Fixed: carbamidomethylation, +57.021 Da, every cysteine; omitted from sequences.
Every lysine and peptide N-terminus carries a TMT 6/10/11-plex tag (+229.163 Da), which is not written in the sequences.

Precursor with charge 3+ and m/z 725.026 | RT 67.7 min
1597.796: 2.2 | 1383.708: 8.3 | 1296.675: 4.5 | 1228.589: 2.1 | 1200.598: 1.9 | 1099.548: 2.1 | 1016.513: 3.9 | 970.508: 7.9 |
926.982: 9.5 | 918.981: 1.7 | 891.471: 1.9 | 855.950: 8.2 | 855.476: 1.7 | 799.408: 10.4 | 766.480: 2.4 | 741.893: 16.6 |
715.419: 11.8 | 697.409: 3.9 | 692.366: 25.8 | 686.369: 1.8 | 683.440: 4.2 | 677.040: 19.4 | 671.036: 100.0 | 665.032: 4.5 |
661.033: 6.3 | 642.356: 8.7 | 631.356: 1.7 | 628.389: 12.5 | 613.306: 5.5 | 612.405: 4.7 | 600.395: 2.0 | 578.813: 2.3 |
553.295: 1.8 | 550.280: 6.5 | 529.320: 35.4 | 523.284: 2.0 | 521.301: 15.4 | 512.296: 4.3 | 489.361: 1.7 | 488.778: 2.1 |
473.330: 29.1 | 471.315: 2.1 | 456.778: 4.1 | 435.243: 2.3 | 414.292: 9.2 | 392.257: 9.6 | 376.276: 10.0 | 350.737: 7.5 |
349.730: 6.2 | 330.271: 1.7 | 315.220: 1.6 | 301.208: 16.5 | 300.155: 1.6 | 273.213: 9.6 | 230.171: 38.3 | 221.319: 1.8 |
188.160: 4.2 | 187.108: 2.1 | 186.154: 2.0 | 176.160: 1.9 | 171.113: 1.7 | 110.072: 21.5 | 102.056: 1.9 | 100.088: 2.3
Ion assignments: 376.276: y1; 473.330: y2; 315.220: y3++; 350.737: y4++; 488.778: y6++; 553.295: y7++; 301.208: b1; 414.292: b2; 529.320: b3; 628.389: b4; 715.419: b5; 612.405: y3-NH3; 683.440: y4-NH3; 456.778: y6-CH4SO++; 521.301: y7-CH4SO++; 697.409: b5-H2O; 855.476: b7-H3PO4; 970.508: b8-H3PO4; 1099.548: b9-H3PO4; 1228.589: b10-H3PO4; 273.213: a1; 600.395: a4; 692.366: parent-H3PO4+++; 102.056: immonium E; 230.171: tag ion
Sequence: ALDVSAS[Phospho]DEEM[Oxidation]ARPK (prob. 95%)
Formula: C82[13C]8H152N21[15N]2O34PS | Theoretical neutral mass: 2172.0539 Da | Intensity explained: 47% | Bonds covered: 11 of 14 | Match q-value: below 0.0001 | Source protein: Acylamino-acid-releasing enzyme (Apeh, Q8R146) | Protein's organism: Mus musculus | Precursor neutral mass: 2172.056 Da

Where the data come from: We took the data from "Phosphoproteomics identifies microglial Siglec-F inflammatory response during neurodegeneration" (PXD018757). Source species: Mus musculus. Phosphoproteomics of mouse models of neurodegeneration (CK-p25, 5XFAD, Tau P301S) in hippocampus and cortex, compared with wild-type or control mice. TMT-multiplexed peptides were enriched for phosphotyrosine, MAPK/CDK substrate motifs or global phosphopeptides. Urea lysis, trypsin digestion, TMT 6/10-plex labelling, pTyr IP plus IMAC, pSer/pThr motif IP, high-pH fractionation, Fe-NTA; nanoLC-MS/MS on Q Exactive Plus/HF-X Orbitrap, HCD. Conditions of this sample: method: TMT labelled, phosphopeptide enrichment, LC-MS/MS. The peptides result from digestion with trypsin. The spectra were recorded with HCD fragmentation.